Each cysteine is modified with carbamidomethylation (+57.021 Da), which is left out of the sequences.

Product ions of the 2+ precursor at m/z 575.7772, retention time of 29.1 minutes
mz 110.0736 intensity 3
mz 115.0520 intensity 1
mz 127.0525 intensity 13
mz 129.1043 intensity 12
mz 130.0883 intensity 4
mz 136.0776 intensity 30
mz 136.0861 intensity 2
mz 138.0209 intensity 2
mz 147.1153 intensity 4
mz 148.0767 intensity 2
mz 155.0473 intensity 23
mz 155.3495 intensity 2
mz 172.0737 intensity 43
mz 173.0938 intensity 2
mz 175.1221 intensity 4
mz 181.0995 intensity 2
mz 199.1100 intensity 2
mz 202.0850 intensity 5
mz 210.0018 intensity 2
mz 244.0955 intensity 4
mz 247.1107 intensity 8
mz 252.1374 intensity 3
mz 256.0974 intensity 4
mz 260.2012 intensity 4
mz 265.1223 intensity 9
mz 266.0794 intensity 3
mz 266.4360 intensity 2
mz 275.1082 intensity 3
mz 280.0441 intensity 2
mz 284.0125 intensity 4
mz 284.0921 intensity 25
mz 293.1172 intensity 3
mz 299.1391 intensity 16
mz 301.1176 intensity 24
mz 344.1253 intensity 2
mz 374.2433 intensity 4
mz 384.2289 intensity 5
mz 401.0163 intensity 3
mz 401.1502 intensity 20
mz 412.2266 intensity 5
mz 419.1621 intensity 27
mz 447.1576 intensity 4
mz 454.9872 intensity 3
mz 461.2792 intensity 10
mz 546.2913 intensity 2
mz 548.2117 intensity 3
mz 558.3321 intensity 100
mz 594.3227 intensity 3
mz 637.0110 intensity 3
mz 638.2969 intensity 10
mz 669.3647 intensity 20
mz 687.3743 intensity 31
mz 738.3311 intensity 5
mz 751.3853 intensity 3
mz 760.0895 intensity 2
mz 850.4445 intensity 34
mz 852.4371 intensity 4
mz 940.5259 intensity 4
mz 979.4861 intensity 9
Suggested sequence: GNEYQ[Deamidated]PSNIK
Confidence: high
Other candidates: none close
Modified residues: deamidation on Q5
Share of listed intensity explained: 72%
Cleavages seen: 8 of 9
Interpreted peaks:
mz 110.0736 intensity 3 assignment none
mz 115.0520 intensity 1 assignment none
mz 127.0525 intensity 13 assignment none
mz 129.1043 intensity 12 assignment y1-H2O+
mz 130.0883 intensity 4 assignment y1-NH3+
mz 136.0776 intensity 30 assignment immonium Y
mz 136.0861 intensity 2 assignment none
mz 138.0209 intensity 2 assignment none
mz 147.1153 intensity 4 assignment y1+
mz 148.0767 intensity 2 assignment none
mz 155.0473 intensity 23 assignment b2-NH3+
mz 155.3495 intensity 2 assignment none
mz 172.0737 intensity 43 assignment b2+
mz 173.0938 intensity 2 assignment none
mz 175.1221 intensity 4 assignment none
mz 181.0995 intensity 2 assignment none
mz 199.1100 intensity 2 assignment none
mz 202.0850 intensity 5 assignment int(SN)
mz 210.0018 intensity 2 assignment none
mz 244.0955 intensity 4 assignment int(NE)
mz 247.1107 intensity 8 assignment none
mz 252.1374 intensity 3 assignment none
mz 256.0974 intensity 4 assignment none
mz 260.2012 intensity 4 assignment y2+
mz 265.1223 intensity 9 assignment int(EY-CO)
mz 266.0794 intensity 3 assignment none
mz 266.4360 intensity 2 assignment none
mz 275.1082 intensity 3 assignment int(EY-H2O)
mz 280.0441 intensity 2 assignment none
mz 284.0125 intensity 4 assignment none
mz 284.0921 intensity 25 assignment b3-NH3+
mz 293.1172 intensity 3 assignment int(EY)
mz 299.1391 intensity 16 assignment int(PSN)
mz 301.1176 intensity 24 assignment b3+
mz 344.1253 intensity 2 assignment none
mz 374.2433 intensity 4 assignment y3+
mz 384.2289 intensity 5 assignment none
mz 401.0163 intensity 3 assignment none
mz 401.1502 intensity 20 assignment none
mz 412.2266 intensity 5 assignment int(PSNI)
mz 419.1621 intensity 27 assignment none
mz 447.1576 intensity 4 assignment b4-NH3+
mz 454.9872 intensity 3 assignment none
mz 461.2792 intensity 10 assignment y4+
mz 546.2913 intensity 2 assignment none
mz 548.2117 intensity 3 assignment none
mz 558.3321 intensity 100 assignment y5+
mz 594.3227 intensity 3 assignment none
mz 637.0110 intensity 3 assignment none
mz 638.2969 intensity 10 assignment none
mz 669.3647 intensity 20 assignment y6-H2O+
mz 687.3743 intensity 31 assignment y6+
mz 738.3311 intensity 5 assignment none
mz 751.3853 intensity 3 assignment none
mz 760.0895 intensity 2 assignment none
mz 850.4445 intensity 34 assignment y7+
mz 852.4371 intensity 4 assignment none
mz 940.5259 intensity 4 assignment none
mz 979.4861 intensity 9 assignment y8+

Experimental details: Sample: Homo sapiens. Protein cleavage by trypsin. Peptides were fragmented with HCD.